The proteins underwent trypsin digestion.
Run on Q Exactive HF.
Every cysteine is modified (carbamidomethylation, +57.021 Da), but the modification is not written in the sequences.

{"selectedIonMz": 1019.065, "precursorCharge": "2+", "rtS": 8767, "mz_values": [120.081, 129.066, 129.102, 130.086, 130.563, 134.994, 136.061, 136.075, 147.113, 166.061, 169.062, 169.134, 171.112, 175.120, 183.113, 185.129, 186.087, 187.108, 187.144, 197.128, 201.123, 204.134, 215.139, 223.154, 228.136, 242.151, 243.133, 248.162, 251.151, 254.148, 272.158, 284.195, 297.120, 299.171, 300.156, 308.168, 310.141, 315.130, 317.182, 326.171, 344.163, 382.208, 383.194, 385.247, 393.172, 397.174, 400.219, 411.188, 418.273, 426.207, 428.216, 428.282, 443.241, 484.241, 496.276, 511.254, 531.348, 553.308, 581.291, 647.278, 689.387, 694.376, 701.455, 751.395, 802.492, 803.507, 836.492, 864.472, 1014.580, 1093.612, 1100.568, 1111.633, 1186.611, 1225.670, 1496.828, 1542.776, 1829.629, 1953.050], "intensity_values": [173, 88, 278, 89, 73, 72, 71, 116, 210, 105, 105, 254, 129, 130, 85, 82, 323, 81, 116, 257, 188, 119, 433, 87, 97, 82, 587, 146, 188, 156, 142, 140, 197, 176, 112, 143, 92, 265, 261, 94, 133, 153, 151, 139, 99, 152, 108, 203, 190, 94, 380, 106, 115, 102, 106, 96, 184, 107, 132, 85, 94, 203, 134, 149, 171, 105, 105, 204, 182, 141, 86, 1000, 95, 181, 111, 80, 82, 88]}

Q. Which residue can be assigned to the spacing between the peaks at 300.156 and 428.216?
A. Taking the difference yields 128.060, in agreement with glutamine (Q), residue mass 128.059.

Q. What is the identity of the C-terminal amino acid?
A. Lysine [K].

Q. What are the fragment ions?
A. y1-H2O 129.10; y1-NH3 130.09; y1 147.11; a2 215.14; b2 243.13; y2 248.16; a3 272.16; internal GLL 284.20; internal EGQ-H2O 297.12; internal GQI 299.17; b3 300.16; internal PPD 310.14; internal EGQ 315.13; internal GINP 382.21; internal ITGI 385.25; a4 400.22; b4-NH3 411.19; y4 418.27; b4 428.22; internal PDTGL 484.24; y5 531.35; internal PPDTGL 581.29; y14-H2O^2 689.39; y7 701.46; y8 802.49; y10 1014.58; y11-H2O 1093.61; y11 1111.63; y12 1225.67; y15 1496.83

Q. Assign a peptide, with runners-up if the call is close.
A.
- LEGQITGINPPDTGLLGITK [almost certain, 99%]

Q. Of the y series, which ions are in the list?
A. y1, y2, y4, y5, y7, y8, y10, y11, y12 and y15.

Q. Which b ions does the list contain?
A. b2, b3 and b4.

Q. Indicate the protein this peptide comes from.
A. Sulfate transporter CysZ (cysZ, B4EZR4, Proteus mirabilis), residues 112 to 131.